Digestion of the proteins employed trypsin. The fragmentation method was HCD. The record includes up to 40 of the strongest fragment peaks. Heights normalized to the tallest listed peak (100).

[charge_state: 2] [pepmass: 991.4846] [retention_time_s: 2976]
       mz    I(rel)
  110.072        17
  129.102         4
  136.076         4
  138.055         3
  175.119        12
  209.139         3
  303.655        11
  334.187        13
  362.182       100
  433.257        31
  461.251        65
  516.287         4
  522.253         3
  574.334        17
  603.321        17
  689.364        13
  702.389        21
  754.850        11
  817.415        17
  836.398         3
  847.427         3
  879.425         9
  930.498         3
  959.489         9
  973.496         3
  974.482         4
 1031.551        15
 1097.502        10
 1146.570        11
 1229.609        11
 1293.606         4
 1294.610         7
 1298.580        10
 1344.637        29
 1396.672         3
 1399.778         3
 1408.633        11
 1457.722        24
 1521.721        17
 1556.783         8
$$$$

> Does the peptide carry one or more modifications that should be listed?
Yes. The peptide carries the following: cyclisation to pyroglutamate on the N-terminus and oxidation on M7.

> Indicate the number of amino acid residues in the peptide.
It contains 17 residues.

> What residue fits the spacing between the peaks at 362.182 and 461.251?
Subtraction gives 99.069, which matches the residue mass of valine (V) (99.068).

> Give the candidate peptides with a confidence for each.
* (-17.03)-QIHVIDM(+15.99)DTIDVSNLNR (confident, 99%)

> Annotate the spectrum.
362.182  b3+
461.251  b4+
433.257  a4+
1344.637  y12-CH4SO+
1457.722  y13-CH4SO+
702.389  y6+
603.321  y5+
1521.721  y13+
574.334  b5+
817.415  y7+
110.072  immonium H
1031.551  y9+
689.364  b6+
334.187  a3+
175.119  y1+
1229.609  y11-CH4SO+
1408.633  y12+
1146.570  y10+
879.425  y15++
959.489  precursor-CH4SO++
1556.783  y14-CH4SO+
516.287  y4+
1293.606  y11+
847.427  y15-CH4SO++
836.398  b7+
930.498  y8+

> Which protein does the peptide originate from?
NEDD8-activating enzyme E1 catalytic subunit (UBA3, Q8TBC4, Homo sapiens), residues 95 to 111.

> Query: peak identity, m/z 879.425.
m/z 879.425 is identified as y15++, representing the last 15 residues (HVIDMDTIDVSNLNR), charge 2+.